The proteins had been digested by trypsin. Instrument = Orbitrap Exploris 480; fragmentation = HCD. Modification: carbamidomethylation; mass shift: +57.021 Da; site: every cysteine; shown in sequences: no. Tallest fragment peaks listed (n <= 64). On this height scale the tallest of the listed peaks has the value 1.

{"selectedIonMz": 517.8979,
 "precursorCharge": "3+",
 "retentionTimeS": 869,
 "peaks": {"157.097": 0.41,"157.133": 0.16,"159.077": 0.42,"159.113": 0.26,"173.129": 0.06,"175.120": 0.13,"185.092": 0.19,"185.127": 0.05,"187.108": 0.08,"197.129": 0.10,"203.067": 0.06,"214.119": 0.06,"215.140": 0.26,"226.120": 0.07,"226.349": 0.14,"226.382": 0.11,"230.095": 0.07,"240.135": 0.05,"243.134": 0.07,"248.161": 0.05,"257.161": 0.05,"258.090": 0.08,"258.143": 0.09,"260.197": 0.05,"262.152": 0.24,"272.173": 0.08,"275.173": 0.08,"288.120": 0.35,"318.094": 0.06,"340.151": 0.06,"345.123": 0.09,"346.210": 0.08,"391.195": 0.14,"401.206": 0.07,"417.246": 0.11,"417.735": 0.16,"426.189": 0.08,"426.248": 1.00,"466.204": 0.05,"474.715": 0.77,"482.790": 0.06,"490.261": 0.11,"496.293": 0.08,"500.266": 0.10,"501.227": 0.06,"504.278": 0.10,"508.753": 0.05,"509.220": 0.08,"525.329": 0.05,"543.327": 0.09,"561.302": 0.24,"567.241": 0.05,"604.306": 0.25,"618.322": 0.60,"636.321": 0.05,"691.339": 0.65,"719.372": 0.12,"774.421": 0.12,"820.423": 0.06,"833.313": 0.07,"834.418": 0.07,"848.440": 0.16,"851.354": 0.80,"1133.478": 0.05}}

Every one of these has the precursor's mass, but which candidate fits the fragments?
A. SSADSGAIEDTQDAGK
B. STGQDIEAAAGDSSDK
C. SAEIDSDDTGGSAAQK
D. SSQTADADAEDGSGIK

(C)

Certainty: 99%
Fragment annotation: 159.077 = b2, 257.161 = y2-H2O, 258.143 = y2-NH3, 275.173 = y2, 288.120 = b3, 318.094 = int. DSD, 346.210 = y3, 401.206 = b4, 417.246 = y4, 466.204 = y10-H2O 2+, 504.278 = y5, 561.302 = y6, 567.241 = y12-H2O 2+, 618.322 = y7, 719.372 = y8, 833.313 = b8, 1133.478 = y12-H2O